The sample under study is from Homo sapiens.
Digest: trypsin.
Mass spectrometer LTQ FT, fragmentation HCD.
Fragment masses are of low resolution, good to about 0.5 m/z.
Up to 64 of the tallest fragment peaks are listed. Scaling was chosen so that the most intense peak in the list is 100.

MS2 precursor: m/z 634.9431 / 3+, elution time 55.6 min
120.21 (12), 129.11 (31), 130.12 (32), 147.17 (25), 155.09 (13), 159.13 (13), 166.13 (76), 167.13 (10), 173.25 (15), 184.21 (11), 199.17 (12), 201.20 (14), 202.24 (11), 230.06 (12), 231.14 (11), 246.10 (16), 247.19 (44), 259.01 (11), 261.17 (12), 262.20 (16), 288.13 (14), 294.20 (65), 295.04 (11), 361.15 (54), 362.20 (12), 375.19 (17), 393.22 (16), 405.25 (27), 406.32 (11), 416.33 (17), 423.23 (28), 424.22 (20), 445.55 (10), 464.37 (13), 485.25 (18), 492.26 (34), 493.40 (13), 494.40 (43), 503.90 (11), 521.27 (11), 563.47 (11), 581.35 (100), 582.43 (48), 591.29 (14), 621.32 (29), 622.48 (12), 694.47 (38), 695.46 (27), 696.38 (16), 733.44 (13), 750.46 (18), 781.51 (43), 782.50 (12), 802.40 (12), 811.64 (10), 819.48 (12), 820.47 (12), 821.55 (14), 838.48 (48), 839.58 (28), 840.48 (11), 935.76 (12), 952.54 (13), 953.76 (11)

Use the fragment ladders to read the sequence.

Precursor m/z 634.9431 at 3+ works out to 1901.807 Da neutral mass.

y series, read from the C-terminus, starting from water plus a proton (19.018):
y1 147.17: +128.15 = K/Q
y2 294.20: +147.03 = F
y3 423.23: +129.03 = E
y4 494.40: +71.17 = A
y5 581.35: +86.95 = S
y6 694.47: +113.12 = L/I
y7 781.51: +87.04 = S
y8 838.48: +56.97 = G
y9 952.54: +114.06 = N
From the last y ion to the whole peptide (MH+): 950.27 = a stretch of undetermined residues

Series: b; read from: N-terminus; start: a proton (1.007):
b2 247.19: +246.18 = a gap that may be D + M, or F + V, or M(+15.99) + V (this step gives no order)
b3 361.15: +113.96 = N
b4 492.26: +131.11 = M
b5 621.32: +129.06 = E
b6 750.46: +129.14 = E

Between the cleavages of b 750.46 and y 952.54, by the precursor mass: 200.82 = a gap that may be N + S (this step gives no order)

Sequence with mass gaps: [246.18]NMEE[200.82]NGSLSAEF(K/Q). L = Leu or Ile.

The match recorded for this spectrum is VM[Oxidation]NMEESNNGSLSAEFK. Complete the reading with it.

VM[Oxidation] accounts for the 246.18 gap (calc. 246.104).
SN accounts for the 200.82 gap (calc. 201.075).
The peptide's calculated mass is 1901.814 Da.

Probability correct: 0.95
Ions assigned: 581.35 y5 | 294.20 y2 | 361.15 b3 | 838.48 y8 | 582.43 y5 isotope | 247.19 b2 | 494.40 y4 | 781.51 y7 | 694.47 y6 | 492.26 b4 | 130.12 y1-NH3 | 129.11 y1-H2O | 621.32 b5 | 839.58 y8 isotope | 423.23 y3 | 405.25 y3-H2O | 147.17 y1 | 750.46 b6 | 493.40 b4 isotope | 952.54 y9 | 782.50 y7 isotope | 120.21 immonium F | 362.20 b3 isotope | 622.48 b5 isotope